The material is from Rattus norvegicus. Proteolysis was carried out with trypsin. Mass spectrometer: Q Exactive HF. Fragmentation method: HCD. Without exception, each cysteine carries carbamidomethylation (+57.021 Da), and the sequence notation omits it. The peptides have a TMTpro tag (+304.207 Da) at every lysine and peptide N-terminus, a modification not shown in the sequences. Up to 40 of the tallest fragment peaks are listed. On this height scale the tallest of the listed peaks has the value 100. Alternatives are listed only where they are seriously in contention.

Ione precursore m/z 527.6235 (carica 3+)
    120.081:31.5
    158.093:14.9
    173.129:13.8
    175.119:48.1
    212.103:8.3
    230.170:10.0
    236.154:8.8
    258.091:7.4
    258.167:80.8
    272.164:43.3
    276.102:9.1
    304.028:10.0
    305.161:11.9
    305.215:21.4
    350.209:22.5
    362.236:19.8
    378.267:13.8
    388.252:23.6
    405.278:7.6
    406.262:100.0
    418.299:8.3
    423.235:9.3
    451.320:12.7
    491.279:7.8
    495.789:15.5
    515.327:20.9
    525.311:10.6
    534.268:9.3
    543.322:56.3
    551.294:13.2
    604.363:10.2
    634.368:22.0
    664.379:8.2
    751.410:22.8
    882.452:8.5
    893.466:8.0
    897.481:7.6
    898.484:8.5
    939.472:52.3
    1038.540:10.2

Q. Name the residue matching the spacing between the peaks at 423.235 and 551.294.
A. Difference 128.059, in line with glutamine (Q) (residue mass 128.059).

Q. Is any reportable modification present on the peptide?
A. Negative.

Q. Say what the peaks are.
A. 175.119 y1 +R, 423.235 y3 +TF, 551.294 y4 +Q, 664.379 y5 +I, 751.410 y6 +S, 882.452 y7 +M, 939.472 y8 +G, 1038.540 y9 +V, 406.262 b1 +T, 543.322 b2 +H, 272.164 b2++, 350.209 b4++ +VG, 158.093 y1-NH3, 305.161 y2-NH3, 534.268 y4-NH3, 525.311 b2-H2O, 378.267 a1, 515.327 a2, 258.091 internal GMS-H2O, 276.102 internal GMS, 120.081 imm. F, 305.215 tag ion

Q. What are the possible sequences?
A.
* THVGMSIQTFR (confident)

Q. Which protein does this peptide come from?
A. Cytosolic 10-formyltetrahydrofolate dehydrogenase (Aldh1l1, P28037), residues 521 to 531 (shared; other genes: 1).